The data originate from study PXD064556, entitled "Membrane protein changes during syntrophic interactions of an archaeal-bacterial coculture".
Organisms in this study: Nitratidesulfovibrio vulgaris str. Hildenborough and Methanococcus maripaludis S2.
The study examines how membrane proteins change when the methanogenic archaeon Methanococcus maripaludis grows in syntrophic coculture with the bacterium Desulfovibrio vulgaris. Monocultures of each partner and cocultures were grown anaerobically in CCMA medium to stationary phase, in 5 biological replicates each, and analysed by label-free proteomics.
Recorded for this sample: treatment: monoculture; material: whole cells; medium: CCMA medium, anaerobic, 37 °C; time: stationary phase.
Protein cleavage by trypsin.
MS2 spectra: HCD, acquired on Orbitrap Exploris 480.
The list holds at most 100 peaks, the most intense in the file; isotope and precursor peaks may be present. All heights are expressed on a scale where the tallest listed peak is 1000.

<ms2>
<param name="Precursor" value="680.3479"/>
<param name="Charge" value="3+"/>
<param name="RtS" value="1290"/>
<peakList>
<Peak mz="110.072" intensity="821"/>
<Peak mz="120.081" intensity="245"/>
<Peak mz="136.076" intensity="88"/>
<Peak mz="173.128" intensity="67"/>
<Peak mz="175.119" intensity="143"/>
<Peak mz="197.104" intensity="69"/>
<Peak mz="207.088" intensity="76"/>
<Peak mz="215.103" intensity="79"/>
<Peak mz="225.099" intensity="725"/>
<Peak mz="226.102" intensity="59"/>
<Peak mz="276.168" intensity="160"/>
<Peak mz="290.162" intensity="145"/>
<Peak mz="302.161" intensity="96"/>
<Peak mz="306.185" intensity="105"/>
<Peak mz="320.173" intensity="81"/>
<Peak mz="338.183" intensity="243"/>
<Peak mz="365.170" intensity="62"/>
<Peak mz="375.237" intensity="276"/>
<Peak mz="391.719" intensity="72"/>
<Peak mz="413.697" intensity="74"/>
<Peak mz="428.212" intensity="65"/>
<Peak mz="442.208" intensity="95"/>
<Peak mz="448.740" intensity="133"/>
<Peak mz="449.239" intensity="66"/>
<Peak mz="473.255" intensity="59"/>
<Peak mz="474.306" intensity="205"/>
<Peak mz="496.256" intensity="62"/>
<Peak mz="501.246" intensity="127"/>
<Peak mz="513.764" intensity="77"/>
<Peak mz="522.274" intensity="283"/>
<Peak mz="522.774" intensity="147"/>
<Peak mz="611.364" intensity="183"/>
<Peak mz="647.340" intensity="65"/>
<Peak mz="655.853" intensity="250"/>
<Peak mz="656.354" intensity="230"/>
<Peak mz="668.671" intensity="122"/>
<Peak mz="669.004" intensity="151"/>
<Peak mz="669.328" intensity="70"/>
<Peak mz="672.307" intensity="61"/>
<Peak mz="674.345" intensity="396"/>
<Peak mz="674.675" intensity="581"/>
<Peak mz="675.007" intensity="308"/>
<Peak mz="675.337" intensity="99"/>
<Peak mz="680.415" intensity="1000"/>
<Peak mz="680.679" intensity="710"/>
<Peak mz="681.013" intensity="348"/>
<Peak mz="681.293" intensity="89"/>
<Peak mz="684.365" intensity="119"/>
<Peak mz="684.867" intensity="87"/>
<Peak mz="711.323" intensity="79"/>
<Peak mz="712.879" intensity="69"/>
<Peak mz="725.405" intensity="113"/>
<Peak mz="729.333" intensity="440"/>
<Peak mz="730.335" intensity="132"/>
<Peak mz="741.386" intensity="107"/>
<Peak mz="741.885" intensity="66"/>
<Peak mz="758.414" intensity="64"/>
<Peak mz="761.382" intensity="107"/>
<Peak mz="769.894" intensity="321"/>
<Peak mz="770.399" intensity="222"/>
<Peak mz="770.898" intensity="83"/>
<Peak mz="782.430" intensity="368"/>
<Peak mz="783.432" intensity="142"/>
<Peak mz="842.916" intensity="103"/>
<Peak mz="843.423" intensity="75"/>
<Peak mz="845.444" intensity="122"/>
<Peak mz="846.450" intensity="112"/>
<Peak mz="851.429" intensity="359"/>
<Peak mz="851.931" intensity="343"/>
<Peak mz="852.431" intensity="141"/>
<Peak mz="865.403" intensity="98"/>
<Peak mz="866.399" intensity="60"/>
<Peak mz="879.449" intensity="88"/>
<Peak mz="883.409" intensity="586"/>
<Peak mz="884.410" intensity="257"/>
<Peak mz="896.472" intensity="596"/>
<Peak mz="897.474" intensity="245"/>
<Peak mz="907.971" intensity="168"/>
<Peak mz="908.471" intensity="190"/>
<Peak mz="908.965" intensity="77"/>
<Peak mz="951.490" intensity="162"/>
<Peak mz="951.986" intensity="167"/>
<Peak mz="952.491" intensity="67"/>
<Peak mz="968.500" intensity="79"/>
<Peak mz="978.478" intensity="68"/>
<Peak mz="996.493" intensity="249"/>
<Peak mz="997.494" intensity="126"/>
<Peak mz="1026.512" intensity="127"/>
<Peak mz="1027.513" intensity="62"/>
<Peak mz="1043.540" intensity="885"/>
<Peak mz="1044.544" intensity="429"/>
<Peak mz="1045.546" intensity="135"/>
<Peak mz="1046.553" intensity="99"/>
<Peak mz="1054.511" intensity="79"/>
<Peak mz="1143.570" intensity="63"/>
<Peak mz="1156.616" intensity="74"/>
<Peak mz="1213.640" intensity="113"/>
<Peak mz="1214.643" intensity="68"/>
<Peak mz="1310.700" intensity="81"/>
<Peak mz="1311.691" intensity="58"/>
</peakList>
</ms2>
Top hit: HSIYGGGGPGIFNGNHVVTR
Estimated confidence: confident, 99%
Modifications: none; Intensity explained: 82%; Bonds covered: 19 of 19; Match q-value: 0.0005; Source protein: Methyl-coenzyme M reductase subunit beta (mcrB, Q6LWZ9); Measured neutral mass: 2038.022 Da; Termini: one end was not made by the enzyme; Stretches of unproven order: none
Assignments: y9 (1043.540); imm H (110.072); b2 (225.099); y8 (896.472); b10 (883.409); prec-NH3^3 (674.675); b8 (729.333); y9+i (1044.544); prec-H2O^3 (674.345); y7 (782.430); y17^2 (851.429); y17^2+i (851.931); y16^2 (769.894); prec-NH3^3+i (675.007); y9^2 (522.274); y3 (375.237); b10+i (884.410); y12^2 (655.853); b11 (996.493); y8+i (897.474); imm F (120.081); b3 (338.183); y12^2+i (656.354); y16^2+i (770.399); y4 (474.306); y18^2+i (908.471); y5 (611.364); y18^2 (907.971); y19^2+i (951.986); y19^2 (951.490); y2 (276.168); y9^2+i (522.774); y1 (175.119); y7+i (783.432); y17^2+2i (852.431); y9+2i (1045.546); y8^2 (448.740); b8+i (730.335); y9-NH3 (1026.512); b4 (501.246); b11+i (997.494); y13^2 (684.365); y11 (1213.640); y6 (725.405); y15^2 (741.386); y16-NH3^2 (761.382); y5^2 (306.185); y17-NH3^2 (842.916); y9+3i (1046.553); prec-NH3^3+2i (675.337); b10-H2O (865.403); b10^2 (442.208); imm Y (136.076); y8-NH3 (879.449); y13^2+i (684.867); y16^2+2i (770.898); b3-H2O (320.173); y12 (1310.700); a11 (968.500); b8-H2O (711.323); y18^2+2i (908.965); y9-NH3^2 (513.764); b2-H2O (207.088); y17-NH3^2+i (843.423); b9^2 (413.697); y10 (1156.616); y7^2 (391.719); a2 (197.104); y14^2 (712.879); b11-H2O (978.478); y11+i (1214.643); y19^2+2i (952.491); y8^2+i (449.239); y15^2+i (741.885); y12-NH3^2 (647.340); b12 (1143.570); y9-NH3+i (1027.513); b8^2 (365.170); b7 (672.307); b10-H2O+i (866.399); a4 (473.255); b2+i (226.102)